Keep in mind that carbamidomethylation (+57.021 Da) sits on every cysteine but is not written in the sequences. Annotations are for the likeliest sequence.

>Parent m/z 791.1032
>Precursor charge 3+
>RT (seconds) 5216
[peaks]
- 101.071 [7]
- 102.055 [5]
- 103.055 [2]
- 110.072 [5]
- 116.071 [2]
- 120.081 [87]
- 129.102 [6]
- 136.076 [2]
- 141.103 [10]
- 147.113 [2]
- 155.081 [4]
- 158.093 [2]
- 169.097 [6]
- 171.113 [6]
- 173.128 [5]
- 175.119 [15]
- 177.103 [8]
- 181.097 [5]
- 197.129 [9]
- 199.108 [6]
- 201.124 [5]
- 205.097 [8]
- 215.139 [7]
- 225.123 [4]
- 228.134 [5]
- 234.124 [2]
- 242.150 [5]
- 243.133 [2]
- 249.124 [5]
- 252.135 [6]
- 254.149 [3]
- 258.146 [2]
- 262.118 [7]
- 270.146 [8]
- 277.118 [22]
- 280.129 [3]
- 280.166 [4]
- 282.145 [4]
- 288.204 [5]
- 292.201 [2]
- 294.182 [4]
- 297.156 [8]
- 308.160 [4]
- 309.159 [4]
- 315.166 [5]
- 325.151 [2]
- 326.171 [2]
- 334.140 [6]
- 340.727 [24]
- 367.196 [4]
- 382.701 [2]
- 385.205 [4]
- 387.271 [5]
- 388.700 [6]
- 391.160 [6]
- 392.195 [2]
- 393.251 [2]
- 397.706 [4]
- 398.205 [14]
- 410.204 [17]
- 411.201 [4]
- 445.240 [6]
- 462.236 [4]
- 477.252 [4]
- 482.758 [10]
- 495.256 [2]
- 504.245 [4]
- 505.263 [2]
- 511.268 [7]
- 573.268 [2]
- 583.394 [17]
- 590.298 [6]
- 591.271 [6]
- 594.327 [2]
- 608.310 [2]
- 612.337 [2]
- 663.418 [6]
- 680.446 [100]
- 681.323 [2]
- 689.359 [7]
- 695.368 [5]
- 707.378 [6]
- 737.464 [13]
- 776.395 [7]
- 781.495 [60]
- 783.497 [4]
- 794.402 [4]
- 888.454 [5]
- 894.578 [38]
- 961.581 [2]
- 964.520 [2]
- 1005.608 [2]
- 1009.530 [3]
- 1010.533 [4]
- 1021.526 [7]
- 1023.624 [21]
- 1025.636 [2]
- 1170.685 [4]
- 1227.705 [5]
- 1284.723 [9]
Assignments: 175.119 (y1); 288.204 (y2); 387.271 (y3); 583.394 (y5); 292.201 (y5^2+); 680.446 (y6); 340.727 (y6^2+); 781.495 (y7); 894.578 (y8); 1023.624 (y9); 1170.685 (y10); 1227.705 (y11); 1284.723 (y12); 462.236 (b4); 590.298 (b5); 158.093 (y1-NH3); 663.418 (y6-NH3); 1005.608 (y9-H2O); 573.268 (b5-NH3); 171.113 (int. LG); 173.128 (int. TV-CO); 177.103 (int. GF-CO); 181.097 (int. PT-H2O); 197.129 (int. PV); 199.108 (int. PT); 201.124 (int. TV); 205.097 (int. GF); 215.139 (int. IT); 225.123 (int. EI-H2O); 228.134 (int. VQ); 243.133 (int. EI); 249.124 (int. FE-CO); 258.146 (int. SLG); 262.118 (int. GGF); 277.118 (int. FE); 294.182 (int. PPV); 297.156 (int. SVQ-H2O); 315.166 (int. SVQ); 334.140 (int. GFE); 385.205 (int. PTVS); 391.160 (int. GGFE); 393.251 (int. PPVV); 101.071 (Q immonium); 102.055 (E immonium); 120.081 (F immonium)
Peptide matches: {"KM(ox)SVQPTVSLGGFEITPPVVLR": "99%"}
Modified residues: oxidation on M2; Elemental formula: C107H179N27O31S; Theoretical neutral mass: 2370.2981 Da; Precursor error: -4.4 ppm; Explained intensity: 69%; Bond coverage: 13 of 21; Protein match: Nucleophosmin (NPM1, P06748); Protein's organism: Homo sapiens; Residues whose order the peaks leave open: K1-V4, P6-L10, P18-V19

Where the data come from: Species sampled: Homo sapiens. Recorded for this sample: material: colon tissue; method: LC-MS/MS, Q Exactive HF. Note that fragmentation was by HCD.